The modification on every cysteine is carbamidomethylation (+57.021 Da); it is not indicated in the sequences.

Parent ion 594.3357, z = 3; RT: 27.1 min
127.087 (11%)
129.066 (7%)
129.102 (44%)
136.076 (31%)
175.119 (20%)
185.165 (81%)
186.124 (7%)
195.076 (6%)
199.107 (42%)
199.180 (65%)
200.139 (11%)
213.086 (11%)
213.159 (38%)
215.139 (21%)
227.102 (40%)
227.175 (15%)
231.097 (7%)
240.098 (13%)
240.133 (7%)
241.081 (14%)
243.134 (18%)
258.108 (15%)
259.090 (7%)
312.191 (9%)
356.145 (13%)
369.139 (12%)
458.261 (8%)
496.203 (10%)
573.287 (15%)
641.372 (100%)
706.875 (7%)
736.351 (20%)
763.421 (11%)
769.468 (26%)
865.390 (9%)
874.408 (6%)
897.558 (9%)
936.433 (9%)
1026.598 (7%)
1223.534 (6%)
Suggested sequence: not identified

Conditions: Peptides were generated by digestion with trypsin. The data were collected using HCD fragmentation.